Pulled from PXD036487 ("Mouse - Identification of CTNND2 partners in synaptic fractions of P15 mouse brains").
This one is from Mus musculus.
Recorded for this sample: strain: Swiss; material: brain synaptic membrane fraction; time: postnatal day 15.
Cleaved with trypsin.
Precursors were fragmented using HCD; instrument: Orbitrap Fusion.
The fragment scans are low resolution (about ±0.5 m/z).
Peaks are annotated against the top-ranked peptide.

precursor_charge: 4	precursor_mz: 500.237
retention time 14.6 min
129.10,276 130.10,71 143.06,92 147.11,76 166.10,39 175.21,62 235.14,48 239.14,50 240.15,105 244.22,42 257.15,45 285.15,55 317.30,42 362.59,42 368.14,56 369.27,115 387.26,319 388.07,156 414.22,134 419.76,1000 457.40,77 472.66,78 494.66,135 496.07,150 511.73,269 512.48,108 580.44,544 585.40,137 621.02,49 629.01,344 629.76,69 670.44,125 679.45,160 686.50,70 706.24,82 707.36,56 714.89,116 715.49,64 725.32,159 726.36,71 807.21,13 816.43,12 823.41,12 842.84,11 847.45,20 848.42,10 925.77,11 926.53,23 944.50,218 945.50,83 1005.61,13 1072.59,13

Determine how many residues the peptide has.
Peptide length = 17 residues.

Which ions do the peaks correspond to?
[(175.21, "y1 +R"), (317.30, "y3 +AA"), (511.73, "y9++"), (580.44, "y10++ +H"), (387.26, "y10+++"), (629.01, "y11++ +P"), (419.76, "y11+++"), (686.50, "y12++ +D"), (257.15, "b2 +QQ"), (129.10, "b2++"), (926.53, "y16-H2O++"), (239.14, "b2-H2O"), (240.15, "b2-NH3"), (368.14, "b3-H2O"), (369.27, "b3-NH3"), (725.32, "b6-NH3"), (496.07, "precursor-H2O++++"), (726.36, "b6-NH3 isotope")]

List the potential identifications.
QQELKDPHCRDEMAAAR
Match probability: 0.99

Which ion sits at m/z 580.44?
m/z 580.44 is identified as y10++, representing the last 10 residues (HCRDEMAAAR), charge 2+.